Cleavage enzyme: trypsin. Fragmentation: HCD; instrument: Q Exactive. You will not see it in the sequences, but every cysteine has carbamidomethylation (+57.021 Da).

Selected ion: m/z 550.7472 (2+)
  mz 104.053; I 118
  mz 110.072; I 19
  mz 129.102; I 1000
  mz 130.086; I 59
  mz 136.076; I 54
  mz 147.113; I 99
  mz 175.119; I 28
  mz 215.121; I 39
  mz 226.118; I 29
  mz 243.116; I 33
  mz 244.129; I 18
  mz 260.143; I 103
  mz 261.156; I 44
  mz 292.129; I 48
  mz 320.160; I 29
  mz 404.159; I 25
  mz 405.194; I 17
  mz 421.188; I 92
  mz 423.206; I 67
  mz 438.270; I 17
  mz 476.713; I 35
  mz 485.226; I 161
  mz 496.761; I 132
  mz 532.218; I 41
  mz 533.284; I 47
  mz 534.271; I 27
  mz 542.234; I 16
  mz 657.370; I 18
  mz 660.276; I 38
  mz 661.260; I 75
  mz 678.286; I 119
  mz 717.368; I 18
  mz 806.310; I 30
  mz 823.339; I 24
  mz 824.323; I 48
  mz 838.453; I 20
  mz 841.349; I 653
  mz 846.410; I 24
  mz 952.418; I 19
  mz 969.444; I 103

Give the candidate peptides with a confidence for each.
MKYQECNK
Estimated probability: 99%

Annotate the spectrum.
129.102 is y1-H2O, 841.349 is y6, 485.226 is y7²⁺, 678.286 is y5, 104.053 is imm. M, 260.143 is b2, 969.444 is y7, 147.113 is y1, 421.188 is y3, 661.260 is y5-NH3, 423.206 is b3, 130.086 is y1-NH3, 136.076 is imm. Y, 292.129 is int(YQ), 824.323 is y6-NH3, 261.156 is y2, 532.218 is y4-H2O, 660.276 is y5-H2O, 476.713 is y7-NH3²⁺, 243.116 is b2-NH3, 404.159 is y3-NH3, 823.339 is y6-H2O, 952.418 is y7-NH3, 244.129 is y2-NH3, 405.194 is b3-H2O, 542.234 is precursor-NH3²⁺